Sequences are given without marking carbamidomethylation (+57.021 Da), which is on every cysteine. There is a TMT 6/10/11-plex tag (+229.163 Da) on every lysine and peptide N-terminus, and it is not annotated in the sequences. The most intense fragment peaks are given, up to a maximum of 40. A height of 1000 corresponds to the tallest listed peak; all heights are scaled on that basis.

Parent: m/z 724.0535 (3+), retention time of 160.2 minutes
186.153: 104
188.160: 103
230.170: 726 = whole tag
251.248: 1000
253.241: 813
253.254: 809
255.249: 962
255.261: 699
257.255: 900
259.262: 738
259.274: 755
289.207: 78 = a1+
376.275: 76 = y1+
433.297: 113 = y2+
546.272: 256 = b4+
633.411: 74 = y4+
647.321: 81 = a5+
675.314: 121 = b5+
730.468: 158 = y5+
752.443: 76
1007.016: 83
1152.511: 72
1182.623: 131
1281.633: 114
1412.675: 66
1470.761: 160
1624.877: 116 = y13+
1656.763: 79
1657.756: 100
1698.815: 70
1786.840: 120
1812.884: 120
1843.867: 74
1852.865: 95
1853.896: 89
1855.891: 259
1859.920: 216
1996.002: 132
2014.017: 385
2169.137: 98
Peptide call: SGGDELSLGLEMPSLGK + a sodium ion in place of a proton (+21.982 Da) (site open)
Probability: 0.40
Also possible: none close
Precursor neutral mass: 2169.139 Da

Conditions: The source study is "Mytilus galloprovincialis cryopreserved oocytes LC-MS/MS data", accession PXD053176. Material from Mytilus galloprovincialis was analysed. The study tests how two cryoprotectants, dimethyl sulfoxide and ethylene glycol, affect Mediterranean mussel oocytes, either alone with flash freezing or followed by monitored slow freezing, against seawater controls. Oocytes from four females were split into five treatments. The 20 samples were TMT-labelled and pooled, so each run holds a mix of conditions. The sample: material: oocytes; multiplexed conditions: seawater control, DMSO 1.5 M, ethylene glycol 1.5 M, each cryoprotectant with flash freezing or monitored slow freezing; fraction: 4. Enzyme: trypsin. What were the spectra measured on? LTQ Orbitrap Elite.